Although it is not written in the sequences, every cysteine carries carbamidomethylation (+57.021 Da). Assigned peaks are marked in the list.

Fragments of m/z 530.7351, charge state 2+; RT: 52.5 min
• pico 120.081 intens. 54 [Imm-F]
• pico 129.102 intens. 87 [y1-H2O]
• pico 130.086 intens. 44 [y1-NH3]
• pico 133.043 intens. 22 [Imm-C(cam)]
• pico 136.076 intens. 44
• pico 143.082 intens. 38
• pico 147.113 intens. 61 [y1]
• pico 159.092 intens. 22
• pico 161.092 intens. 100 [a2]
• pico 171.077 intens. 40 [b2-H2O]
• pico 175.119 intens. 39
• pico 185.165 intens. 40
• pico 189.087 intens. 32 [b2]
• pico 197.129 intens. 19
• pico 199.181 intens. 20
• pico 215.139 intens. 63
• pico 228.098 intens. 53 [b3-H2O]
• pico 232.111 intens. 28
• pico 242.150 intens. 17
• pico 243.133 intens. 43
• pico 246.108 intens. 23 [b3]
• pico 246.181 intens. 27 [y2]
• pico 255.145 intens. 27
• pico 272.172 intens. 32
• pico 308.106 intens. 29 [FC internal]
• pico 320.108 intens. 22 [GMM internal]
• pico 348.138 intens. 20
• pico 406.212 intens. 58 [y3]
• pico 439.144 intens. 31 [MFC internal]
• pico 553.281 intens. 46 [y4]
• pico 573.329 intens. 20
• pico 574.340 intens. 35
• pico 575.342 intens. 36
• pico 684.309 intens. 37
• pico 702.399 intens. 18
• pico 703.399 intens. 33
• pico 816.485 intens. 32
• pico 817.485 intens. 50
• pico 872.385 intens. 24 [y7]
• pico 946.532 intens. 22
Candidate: TSGMMFCVK
Match probability: 0.99
Bond coverage: 6 of 8
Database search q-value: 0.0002
Order not fixed by the main ion series: T1-S2

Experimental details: The enzyme used for digestion was trypsin. The experiment used Q Exactive as its mass spectrometer.